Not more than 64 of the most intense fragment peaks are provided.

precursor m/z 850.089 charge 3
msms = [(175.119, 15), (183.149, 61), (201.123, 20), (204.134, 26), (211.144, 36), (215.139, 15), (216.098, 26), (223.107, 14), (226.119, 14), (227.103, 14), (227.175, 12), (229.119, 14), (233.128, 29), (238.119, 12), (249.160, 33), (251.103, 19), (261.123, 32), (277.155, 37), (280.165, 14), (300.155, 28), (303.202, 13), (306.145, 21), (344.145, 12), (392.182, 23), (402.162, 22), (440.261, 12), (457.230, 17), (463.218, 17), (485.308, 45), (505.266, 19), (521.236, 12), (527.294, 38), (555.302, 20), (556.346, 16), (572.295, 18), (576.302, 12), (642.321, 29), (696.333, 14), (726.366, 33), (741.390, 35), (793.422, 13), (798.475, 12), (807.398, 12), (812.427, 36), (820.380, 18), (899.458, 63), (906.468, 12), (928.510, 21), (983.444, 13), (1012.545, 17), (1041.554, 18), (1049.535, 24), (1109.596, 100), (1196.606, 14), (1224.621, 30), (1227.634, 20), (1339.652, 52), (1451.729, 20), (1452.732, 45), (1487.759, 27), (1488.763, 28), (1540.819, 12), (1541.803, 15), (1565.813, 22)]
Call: AAYSQADIYLLDDPLSAVDSHVGK
Certainty: 0.99
Theoretical neutral mass: 2547.2493 Da; Cleavages seen: 17 of 23; Protein: Canalicular multispecific organic anion transporter 1 (abcc2, A0A8P4K7F6); Species: Dicentrarchus labrax; Residues whose order the peaks leave open: A1-Y3, S4-Q5, A6-I8, G23-K24
Fragment matches: y2 (204.134), y3 (303.202), y4 (440.261), y5 (527.294), y6 (642.321), y7 (741.390), y8 (812.427), y9 (899.458), y10 (1012.545), y11 (1109.596), y11²⁺ (555.302), y12 (1224.621), y13 (1339.652), y14 (1452.732), y15 (1565.813), b3 (306.145), b5 (521.236), b8 (820.380), b9 (983.444), int(ADI) (300.155), int(LDD) (344.145), int(DIY) (392.182), int(SQAD) (402.162), int(LLDD) (457.230), int(ADIY) (463.218), int(DIYL) (505.266)

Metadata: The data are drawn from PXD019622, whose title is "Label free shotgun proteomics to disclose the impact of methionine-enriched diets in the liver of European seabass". Sample organism: Dicentrarchus labrax. Sample conditions: material: liver; time: 85 days of feeding. Proteolysis: trypsin. Measurements were performed with Q Exactive as the instrument.